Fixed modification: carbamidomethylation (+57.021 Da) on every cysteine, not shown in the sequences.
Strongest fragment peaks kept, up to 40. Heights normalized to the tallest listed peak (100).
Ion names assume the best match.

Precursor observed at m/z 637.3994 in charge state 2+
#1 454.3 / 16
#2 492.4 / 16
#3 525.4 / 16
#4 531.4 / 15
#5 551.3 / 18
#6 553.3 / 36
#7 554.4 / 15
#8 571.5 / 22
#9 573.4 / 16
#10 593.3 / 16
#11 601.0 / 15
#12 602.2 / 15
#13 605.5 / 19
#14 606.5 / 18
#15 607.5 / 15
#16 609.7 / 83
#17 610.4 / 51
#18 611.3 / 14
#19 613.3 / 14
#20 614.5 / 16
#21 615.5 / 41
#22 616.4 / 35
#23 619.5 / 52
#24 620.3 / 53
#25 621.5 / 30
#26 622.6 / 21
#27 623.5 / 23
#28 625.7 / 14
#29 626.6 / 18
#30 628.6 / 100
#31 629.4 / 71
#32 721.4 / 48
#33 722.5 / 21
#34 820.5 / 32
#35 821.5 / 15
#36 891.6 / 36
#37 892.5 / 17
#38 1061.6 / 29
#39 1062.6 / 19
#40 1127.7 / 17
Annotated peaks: 551.3 (y5); 721.4 (y7 +GL); 820.5 (y8 +V); 891.6 (y9 +A); 1061.6 (y11 +GL); 531.4 (y11++); 454.3 (b5); 553.3 (b6 +V); 610.4 (b7 +G); 1127.7 (b12); 525.4 (a6); 628.6 (parent-H2O++); 554.4 (b6 13C); 611.3 (b7 13C); 722.5 (y7 13C); 821.5 (y8 13C); 892.5 (y9 13C); 1062.6 (y11 13C)
Assignment: LVGLAVGLYAGIK 99%
PTMs: none; Precursor error: +2.9 ppm; Explained intensity: 45%; Cleavages seen: 7 of 12; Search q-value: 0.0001; Stretches of unproven order: L1-V2, G3-L4, Y9-I12

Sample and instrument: Sample details: run type: standard; material: synthetic tryptic peptide pool. Fragment spectra were generated by CID and measured on Orbitrap Fusion ETD. Fragment tolerance: 0.5 m/z. No biological sample was used; the peptides were synthesised.